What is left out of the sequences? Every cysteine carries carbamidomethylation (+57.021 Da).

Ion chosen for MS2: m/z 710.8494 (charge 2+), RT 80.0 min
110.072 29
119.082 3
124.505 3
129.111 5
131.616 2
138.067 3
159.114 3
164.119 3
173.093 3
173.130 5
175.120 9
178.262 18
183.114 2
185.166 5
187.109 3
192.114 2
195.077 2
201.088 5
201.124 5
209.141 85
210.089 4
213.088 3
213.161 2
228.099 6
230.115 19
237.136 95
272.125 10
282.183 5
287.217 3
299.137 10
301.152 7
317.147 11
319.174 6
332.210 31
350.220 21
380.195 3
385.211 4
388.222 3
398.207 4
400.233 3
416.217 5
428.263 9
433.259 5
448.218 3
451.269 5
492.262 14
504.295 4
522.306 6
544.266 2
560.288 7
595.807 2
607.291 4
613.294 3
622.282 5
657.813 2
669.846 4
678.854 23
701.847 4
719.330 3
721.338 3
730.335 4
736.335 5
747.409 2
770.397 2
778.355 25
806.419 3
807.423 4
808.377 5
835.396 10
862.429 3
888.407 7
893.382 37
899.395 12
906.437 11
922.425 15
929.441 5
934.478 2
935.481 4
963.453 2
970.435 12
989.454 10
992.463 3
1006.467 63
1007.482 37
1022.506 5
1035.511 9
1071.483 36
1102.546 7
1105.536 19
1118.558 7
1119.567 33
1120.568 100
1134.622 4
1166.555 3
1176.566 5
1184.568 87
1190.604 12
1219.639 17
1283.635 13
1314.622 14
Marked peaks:
* 175.120 = y1
* 492.262 = y4
* 607.291 = y5
* 736.335 = y6
* 899.395 = y7
* 970.435 = y8
* 1071.483 = y9
* 1184.568 = y10
* 1283.635 = y11
* 237.136 = b2
* 350.220 = b3
* 451.269 = b4
* 522.306 = b5
* 929.441 = b8
* 428.263 = y4-CH4SO
* 835.396 = y7-CH4SO
* 906.437 = y8-CH4SO
* 1007.482 = y9-CH4SO
* 1120.568 = y10-CH4SO
* 1166.555 = y10-H2O
* 1219.639 = y11-CH4SO
* 332.210 = b3-H2O
* 433.259 = b4-H2O
* 504.295 = b5-H2O
* 209.141 = a2
* 678.854 = precursor-CH4SO++
* 701.847 = precursor-H2O++
* 110.072 = immonium H
Candidates, best first:
#1 HVITAYEDLGM[Oxidation]R	almost certain, 99%
Modifications: oxidation on M11; Calculated monoisotopic mass: 1419.6816 Da; Share of listed intensity explained: 57%; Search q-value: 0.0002; Order not fixed by the main ion series: L9-M11
Likely also present: GSTAVLDGCIEGSR, charge 2, m/z 711.34; its peaks: b4 317.147, y3 319.174, b5 416.217, y4 448.218, y6 721.338, y7 778.355, y8 893.382, y9 1006.467, y10 1105.536, y11 1176.566

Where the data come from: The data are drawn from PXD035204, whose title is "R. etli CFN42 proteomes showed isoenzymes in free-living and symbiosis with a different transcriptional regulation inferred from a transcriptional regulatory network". Origin (species): Rhizobium etli CFN 42. The sample: strain: CFN42; material: bacteroids from root nodules; setting: symbiosis with Phaseolus vulgaris; time: 18 days post-inoculation. Proteins were cut into peptides with trypsin. Instrument = LTQ; fragmentation = HCD.